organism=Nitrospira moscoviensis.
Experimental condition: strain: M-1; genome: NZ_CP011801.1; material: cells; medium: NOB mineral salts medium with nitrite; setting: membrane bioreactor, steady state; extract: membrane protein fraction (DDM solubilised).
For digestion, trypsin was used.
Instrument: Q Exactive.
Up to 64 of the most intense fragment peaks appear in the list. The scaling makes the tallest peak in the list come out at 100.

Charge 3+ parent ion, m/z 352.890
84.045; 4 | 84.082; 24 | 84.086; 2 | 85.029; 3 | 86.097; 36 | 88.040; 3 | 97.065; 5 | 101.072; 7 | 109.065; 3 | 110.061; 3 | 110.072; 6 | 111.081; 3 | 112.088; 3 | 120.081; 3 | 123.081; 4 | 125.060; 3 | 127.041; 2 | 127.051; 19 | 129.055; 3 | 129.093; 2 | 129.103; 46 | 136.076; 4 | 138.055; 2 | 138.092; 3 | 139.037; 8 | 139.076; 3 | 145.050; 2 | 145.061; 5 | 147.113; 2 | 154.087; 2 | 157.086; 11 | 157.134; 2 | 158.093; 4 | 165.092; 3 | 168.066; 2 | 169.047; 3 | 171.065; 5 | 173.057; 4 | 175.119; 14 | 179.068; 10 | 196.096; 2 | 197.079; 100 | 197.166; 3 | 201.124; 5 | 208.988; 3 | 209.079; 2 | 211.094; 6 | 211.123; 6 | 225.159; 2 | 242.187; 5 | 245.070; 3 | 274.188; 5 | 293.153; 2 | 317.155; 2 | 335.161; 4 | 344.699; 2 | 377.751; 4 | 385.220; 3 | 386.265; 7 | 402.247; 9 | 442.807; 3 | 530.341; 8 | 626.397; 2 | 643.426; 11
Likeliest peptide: GDIKLKQVR, 99%
Elemental formula: C46H85N15O13 | Monoisotopic mass: 1055.6451 Da | Explained intensity: 33% | Bond coverage: 7 of 8 | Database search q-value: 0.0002 | Protein match: OmpA-like domain-containing protein (NITMOv2_2507, A0A0K2GD97) | Neutral mass: 1055.648 Da
What each peak is:
- y1+ +R, 175.119
- y2+ +V, 274.188
- y3+ +Q, 402.247
- y4+ +K, 530.341
- y5+ +L, 643.426
- y6++ +K, 386.265
- y7++ +I, 442.807
- b2+ +GD, 173.057
- y1-NH3+, 158.093
- y3-NH3+, 385.220
- y5-NH3+, 626.397
- y6-NH3++, 377.751
- a2+, 145.061
- Q-NH3 immonium, 84.045
- K-NH3 immonium, 84.082
- L/I immonium, 86.097
- D immonium, 88.040
- Q immonium, 101.072
- R-NH3 immonium, 112.088